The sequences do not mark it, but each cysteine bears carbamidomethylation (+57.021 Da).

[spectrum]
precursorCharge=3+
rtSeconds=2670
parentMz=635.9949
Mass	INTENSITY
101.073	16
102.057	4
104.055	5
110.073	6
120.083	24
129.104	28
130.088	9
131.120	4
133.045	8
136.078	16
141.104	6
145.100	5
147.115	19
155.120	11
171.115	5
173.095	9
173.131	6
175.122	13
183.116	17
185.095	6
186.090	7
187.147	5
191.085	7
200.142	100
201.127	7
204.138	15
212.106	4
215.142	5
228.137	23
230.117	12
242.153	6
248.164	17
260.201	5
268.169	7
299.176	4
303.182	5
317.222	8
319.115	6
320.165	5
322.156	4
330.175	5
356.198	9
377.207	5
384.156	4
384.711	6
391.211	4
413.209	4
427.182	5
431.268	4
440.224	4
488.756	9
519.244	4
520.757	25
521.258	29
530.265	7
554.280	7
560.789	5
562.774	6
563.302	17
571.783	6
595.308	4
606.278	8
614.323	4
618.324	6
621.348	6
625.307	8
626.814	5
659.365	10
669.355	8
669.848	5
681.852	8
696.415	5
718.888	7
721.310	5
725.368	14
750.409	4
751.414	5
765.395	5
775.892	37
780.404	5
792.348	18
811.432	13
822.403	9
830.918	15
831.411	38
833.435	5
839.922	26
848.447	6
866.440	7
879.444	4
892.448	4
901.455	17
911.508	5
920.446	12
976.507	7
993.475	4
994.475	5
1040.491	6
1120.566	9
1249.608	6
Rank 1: NLQTSLESLKADNDETK
Certainty: almost certain, 99%
PTMs: none | Calculated mass: 1904.9327 Da | Cleavages seen: 13 of 16 | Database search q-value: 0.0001 | Protein's organism: Brochothrix thermosphacta
What each peak is: {"y1+": 147.115, "y2+": 248.164, "y3+": 377.207, "y5+": 606.278, "y6+": 721.310, "y7+": 792.348, "y8+": 920.446, "y10+": 1120.566, "y10++": 560.789, "y11+": 1249.608, "y11++": 625.307, "y12++": 681.852, "y13++": 725.368, "y14++": 775.892, "y15++": 839.922, "b2+": 228.137, "b3+": 356.198, "y1-H2O+": 129.104, "y1-NH3+": 130.088, "y15-H2O++": 830.918, "y15-NH3++": 831.411, "b4-NH3+": 440.224, "a2+": 200.142, "imm(Q)": 101.073, "imm(E)": 102.057}

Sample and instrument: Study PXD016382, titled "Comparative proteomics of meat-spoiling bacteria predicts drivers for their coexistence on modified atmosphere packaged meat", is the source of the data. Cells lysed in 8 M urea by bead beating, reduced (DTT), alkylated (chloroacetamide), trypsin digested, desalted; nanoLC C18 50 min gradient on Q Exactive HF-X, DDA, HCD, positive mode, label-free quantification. The sample: material: bacterial cells; medium: meat simulation medium; time: exponential growth phase. The proteins had been digested by trypsin. Peptides were fragmented with HCD and the spectra were recorded on Q Exactive HF-X.